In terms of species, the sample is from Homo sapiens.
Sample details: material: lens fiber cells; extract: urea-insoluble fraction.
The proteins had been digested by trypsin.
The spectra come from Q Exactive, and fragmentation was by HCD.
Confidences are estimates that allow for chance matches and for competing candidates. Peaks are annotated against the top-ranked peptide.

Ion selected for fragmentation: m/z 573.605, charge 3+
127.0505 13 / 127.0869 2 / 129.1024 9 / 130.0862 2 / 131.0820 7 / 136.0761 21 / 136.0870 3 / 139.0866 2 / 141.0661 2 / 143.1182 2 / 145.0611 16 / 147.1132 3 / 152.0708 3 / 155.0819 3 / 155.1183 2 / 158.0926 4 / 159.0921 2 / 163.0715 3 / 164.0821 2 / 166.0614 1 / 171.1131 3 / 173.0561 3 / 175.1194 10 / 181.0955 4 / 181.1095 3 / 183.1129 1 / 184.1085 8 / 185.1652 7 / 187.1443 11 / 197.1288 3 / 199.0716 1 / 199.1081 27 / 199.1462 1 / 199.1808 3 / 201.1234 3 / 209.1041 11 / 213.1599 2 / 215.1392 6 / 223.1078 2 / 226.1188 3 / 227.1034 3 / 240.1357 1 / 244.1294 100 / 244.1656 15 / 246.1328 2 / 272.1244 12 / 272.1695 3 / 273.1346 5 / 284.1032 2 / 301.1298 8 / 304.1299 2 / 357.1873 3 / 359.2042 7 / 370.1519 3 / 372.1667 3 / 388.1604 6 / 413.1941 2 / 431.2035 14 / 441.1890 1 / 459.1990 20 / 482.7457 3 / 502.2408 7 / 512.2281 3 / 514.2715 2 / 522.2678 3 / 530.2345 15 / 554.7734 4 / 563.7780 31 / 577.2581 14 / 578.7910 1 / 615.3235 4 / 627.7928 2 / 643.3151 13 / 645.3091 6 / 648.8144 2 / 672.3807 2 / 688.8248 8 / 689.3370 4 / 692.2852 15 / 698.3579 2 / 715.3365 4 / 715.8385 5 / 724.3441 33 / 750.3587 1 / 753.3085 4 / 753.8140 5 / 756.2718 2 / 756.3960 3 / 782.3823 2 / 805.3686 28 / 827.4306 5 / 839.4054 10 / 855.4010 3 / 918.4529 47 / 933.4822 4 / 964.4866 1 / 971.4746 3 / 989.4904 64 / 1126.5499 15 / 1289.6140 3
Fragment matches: 244.13 -> a2, 989.49 -> y9, 918.45 -> y8, 724.34 -> y13 2+, 563.78 -> y10 2+, 805.37 -> y7, 136.08 -> immonium Y, 459.20 -> ASYH internal, 145.06 -> a1, 1126.55 -> y10, 692.29 -> y6, 577.26 -> y5, 272.12 -> b2, 209.10 -> HA internal, 688.82 -> y12 2+, 301.13 -> YH internal, 645.31 -> y11 2+, 388.16 -> SYH internal, 273.13 -> YH-CO internal, 715.84 -> y13-NH3 2+, 715.34 -> y13-H2O 2+, 554.77 -> y10-H2O 2+, 173.06 -> b1, 372.17 -> YHA internal, 163.07 -> y2, 171.11 -> VA internal, 181.11 -> HA-CO internal, 1289.61 -> y11, 971.47 -> y9-H2O, 370.15 -> SYH-H2O internal, 143.12 -> VA-CO internal
First choice: [Carbamidomethyl]-DVASYHALLDREESG
Chance of being right: 85%
Modifications: carbamidomethylation on the N-terminus
Calculated mass: 1717.7907 Da
Cleavages seen: 11 of 14
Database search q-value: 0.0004
Protein: Phakinin (BFSP2, Q13515)
Location: 401-415
Protein's organism: Homo sapiens
Precursor neutral mass: 1717.793 Da
Residues whose order the peaks leave open: R11-E13, S14-G15